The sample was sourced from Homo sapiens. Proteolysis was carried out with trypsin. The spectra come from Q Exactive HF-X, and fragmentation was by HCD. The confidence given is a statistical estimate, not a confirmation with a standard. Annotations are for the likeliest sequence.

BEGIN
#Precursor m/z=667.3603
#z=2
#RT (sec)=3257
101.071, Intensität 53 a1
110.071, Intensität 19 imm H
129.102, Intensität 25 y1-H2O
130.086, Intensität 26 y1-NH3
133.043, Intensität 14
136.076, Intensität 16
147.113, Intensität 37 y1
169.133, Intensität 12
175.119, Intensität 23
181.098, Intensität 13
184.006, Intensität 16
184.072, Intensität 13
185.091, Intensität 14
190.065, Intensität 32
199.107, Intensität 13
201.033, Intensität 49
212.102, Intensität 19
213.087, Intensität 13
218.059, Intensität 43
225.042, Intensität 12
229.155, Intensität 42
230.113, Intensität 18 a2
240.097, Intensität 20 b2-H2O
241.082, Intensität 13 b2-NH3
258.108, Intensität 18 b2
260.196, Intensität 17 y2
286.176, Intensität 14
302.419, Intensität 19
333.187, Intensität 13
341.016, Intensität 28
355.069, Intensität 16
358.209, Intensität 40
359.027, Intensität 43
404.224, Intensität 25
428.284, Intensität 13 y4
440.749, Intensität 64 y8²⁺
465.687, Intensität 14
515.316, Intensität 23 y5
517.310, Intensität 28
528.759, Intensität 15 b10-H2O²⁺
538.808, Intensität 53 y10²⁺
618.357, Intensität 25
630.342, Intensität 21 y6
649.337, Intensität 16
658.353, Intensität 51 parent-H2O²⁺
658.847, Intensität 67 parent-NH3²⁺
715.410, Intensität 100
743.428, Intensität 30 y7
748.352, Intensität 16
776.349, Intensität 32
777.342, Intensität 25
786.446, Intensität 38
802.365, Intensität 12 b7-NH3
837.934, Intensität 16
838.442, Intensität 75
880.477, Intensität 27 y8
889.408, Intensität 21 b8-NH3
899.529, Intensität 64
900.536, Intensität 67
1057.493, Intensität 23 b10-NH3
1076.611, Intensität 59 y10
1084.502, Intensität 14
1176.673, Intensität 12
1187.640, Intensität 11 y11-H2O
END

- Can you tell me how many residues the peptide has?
  Residues: 12.

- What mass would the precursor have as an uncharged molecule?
  1332.706 Da, the result of (m/z minus 1.00728) times 2.

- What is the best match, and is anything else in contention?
  QEPVHLDSPAIK
Conf.: 99%